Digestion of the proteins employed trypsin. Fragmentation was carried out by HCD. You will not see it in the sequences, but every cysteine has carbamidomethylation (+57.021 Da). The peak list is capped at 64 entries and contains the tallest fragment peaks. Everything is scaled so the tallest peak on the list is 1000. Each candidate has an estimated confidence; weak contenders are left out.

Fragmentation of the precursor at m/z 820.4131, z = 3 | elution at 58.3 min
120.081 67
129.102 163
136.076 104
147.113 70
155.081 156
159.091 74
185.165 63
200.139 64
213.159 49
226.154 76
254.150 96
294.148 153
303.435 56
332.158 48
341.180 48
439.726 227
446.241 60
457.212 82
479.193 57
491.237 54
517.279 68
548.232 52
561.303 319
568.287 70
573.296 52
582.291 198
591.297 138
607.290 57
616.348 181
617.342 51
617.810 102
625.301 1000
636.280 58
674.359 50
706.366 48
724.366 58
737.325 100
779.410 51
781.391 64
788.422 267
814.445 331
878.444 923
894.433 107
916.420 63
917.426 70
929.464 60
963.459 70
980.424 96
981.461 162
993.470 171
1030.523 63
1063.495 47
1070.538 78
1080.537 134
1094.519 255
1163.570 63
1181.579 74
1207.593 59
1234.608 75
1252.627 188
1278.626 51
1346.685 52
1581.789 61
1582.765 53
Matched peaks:
147.113: y1 +K
294.148: y2 +M(+15.99)
457.212: y3 +Y
625.301: y5 +PA
724.366: y6 +V
781.391: y7 +G
878.444: y8 +P
439.726: y8²⁺
993.470: y9 +D
1094.519: y10 +T
1207.593: y11 +I
200.139: b2 +AK
446.241: b4 +VM(+15.99)
517.279: b5 +A
616.348: b6 +V
779.410: b7 +Y
894.433: b8 +D
981.461: b9 +S
491.237: b9²⁺
1080.537: b10 +V
1181.579: b11 +T
591.297: b11²⁺
1252.627: b12 +A
1581.789: b15 +ITD
129.102: y1-H2O
561.303: y5-CH4SO
814.445: y8-CH4SO
1030.523: y10-CH4SO
963.459: b9-H2O
1163.570: b11-H2O
582.291: b11-H2O²⁺
1234.608: b12-H2O
617.810: b12-H2O²⁺
155.081: internal-PG
254.150: internal-PGV
332.158: internal-PAY
479.193: internal-PAYM(+15.99)
136.076: immonium Y
ID: AKVM(+15.99)AVYDSVTAITDPGVPAYM(+15.99)K
How sure: 0.99
Not ruled out: n/a
Chemical formula: C109H175N25O35S2
Share of listed intensity explained: 78%
Cleavages seen: 19 of 22
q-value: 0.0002
Observed mass: 2458.217 Da
Residues the ladder does not order: A1-K2, V3-M4, P19-A20